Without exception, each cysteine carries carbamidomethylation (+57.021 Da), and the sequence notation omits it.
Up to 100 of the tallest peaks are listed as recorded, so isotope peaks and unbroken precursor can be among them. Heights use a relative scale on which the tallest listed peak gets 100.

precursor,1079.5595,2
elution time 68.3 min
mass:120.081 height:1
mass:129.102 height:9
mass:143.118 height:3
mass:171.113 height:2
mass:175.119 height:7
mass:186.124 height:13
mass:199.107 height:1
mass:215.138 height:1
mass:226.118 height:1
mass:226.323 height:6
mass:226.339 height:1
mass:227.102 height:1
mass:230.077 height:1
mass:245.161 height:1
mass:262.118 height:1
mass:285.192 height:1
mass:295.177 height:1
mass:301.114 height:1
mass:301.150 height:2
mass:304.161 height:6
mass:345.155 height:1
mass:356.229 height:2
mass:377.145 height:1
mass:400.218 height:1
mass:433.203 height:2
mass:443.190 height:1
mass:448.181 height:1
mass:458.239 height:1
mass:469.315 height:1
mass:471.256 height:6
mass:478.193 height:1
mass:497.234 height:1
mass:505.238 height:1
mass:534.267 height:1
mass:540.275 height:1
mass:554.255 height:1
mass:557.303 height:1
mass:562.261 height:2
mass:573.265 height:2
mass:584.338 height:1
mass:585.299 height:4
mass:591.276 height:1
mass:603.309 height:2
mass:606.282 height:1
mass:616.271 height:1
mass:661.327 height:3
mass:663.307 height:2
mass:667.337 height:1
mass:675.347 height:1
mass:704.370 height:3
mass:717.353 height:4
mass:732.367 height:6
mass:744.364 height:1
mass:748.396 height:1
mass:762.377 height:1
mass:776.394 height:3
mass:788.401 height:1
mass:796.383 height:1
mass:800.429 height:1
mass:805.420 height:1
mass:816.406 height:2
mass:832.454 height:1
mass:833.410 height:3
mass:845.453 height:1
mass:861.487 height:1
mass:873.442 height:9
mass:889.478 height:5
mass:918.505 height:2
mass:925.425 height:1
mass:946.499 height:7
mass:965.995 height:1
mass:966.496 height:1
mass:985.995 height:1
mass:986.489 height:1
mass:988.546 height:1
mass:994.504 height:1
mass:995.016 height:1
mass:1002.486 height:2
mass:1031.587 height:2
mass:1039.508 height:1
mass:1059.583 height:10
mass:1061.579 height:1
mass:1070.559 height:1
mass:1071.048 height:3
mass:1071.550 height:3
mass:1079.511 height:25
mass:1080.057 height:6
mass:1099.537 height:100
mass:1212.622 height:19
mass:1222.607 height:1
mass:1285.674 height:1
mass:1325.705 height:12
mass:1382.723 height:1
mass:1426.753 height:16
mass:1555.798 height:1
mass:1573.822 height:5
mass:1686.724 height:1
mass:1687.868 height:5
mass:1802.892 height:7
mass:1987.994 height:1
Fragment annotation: 175.119 (y1), 304.161 (y2), 433.203 (y3), 603.309 (y5), 717.353 (y6), 873.442 (y8), 1002.486 (y9), 1099.537 (y10), 1212.622 (y11), 1325.705 (y12), 1426.753 (y13), 1573.822 (y14), 1687.868 (y15), 1802.892 (y16), 965.995 (y17^2+), 1987.994 (y18), 994.504 (y18^2+), 171.113 (b2), 356.229 (b4), 471.256 (b5), 585.299 (b6), 732.367 (b7), 833.410 (b8), 946.499 (b9), 1059.583 (b10), 1285.674 (b12), 1555.798 (b15), 985.995 (y18-NH3^2+), 143.118 (a2), 557.303 (a6), 704.370 (a7), 805.420 (a8), 918.505 (a9), 1031.587 (a10), 1070.559 (p-H2O^2+), 1071.048 (p-NH3^2+), 186.124 (int. GK), 199.107 (int. PE-CO), 215.138 (int. TL), 227.102 (int. PE), 230.077 (int. DN), 262.118 (int. NF), 285.192 (int. VGK), 301.150 (int. GKD), 377.145 (int. DNF), 400.218 (int. VGKD), 478.193 (int. DNFT), 497.234 (int. PEGVN), 505.238 (int. KDNF), 554.255 (int. PEGVNG), 120.081 (Imm-F), 966.496 (y17^2+ M+1), 986.489 (y18-NH3^2+ M+1), 1071.550 (p-NH3^2+ M+1)
Interpretation: AVGKDNFTLIPEGVNGIEER
Confidence: 0.99
Modified residues: none
Calculated mass: 2157.1066 Da
Mass error: -1.0 ppm
Explained intensity: 76%
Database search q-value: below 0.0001
Protein match: Dihydropyrimidinase-related protein 1 (Crmp1, Q62950)
Species: Rattus norvegicus
Observed mass: 2157.104 Da
Residues whose order the peaks leave open: A1-V2, G13-V14, G16-I17

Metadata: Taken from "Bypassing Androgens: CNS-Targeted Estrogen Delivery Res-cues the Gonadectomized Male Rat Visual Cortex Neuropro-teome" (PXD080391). The sample under study is from Rattus norvegicus. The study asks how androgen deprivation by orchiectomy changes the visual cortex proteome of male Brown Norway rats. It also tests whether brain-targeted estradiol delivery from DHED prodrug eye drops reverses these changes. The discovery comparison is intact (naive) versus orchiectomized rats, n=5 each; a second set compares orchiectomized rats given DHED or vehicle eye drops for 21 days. Recorded for this sample: strain: Brown Norway; material: visual cortex; treatment: orchiectomy. Digestion: trypsin. Run on Orbitrap Exploris 480.